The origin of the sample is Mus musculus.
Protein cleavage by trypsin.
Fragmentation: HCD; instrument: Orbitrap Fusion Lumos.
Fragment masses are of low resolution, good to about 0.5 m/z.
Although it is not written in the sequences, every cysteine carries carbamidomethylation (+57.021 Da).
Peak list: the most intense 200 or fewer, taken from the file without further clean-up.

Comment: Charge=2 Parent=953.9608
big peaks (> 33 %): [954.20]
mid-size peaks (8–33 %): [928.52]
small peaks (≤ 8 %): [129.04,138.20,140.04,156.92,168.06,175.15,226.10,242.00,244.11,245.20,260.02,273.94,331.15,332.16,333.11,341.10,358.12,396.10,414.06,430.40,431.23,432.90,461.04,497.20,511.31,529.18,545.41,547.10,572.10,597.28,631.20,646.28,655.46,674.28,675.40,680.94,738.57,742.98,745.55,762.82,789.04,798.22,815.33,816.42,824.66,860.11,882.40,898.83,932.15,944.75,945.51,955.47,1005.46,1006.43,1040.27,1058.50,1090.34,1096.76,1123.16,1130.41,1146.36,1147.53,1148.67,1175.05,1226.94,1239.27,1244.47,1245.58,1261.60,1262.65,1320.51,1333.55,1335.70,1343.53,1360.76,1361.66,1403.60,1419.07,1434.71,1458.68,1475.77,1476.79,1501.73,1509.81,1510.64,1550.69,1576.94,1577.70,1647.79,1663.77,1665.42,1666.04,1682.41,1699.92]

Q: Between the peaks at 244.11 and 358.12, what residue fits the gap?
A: Here the gap is 114.01, a match for asparagine (N) with its residue mass of 114.04.

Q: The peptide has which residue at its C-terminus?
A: Residue: lysine (K).

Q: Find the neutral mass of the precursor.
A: Evaluating 2 × (m/z − 1.00728) gives 1905.907 Da.

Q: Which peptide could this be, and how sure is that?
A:
  STAATDVNGFKPSGSENPK, probability 0.99

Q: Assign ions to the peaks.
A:
129.04  y1-H2O
242.00  b3-H2O
244.11  y2
260.02  b3
331.15  b4
358.12  y3
414.06  b5-H2O
529.18  b6-H2O
547.10  b6
646.28  b7
680.94  y13^2
789.04  y15^2
798.22  y8-NH3
815.33  y8
816.42  y8 isotope
860.11  y17^2
944.75  prec-H2O^2
1130.41  y11-NH3
1147.53  y11
1148.67  y11 isotope
1244.47  y12-NH3
1245.58  y12-NH3 isotope
1261.60  y12
1262.65  y12 isotope
1333.55  b14
1343.53  y13-NH3
1360.76  y13
1361.66  y13 isotope
1403.60  b15-NH3
1475.77  y14
1476.79  y14 isotope
1663.77  b17

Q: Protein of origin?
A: OTU domain-containing protein 4 (Otud4, B2RRE7), residues 213 to 231.

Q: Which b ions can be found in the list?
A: b3, b4, b6, b7, b14 and b17.

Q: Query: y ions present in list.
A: y2, y3, y8, y11, y12, y13, y14, y15 and y17.

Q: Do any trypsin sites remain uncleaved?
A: No.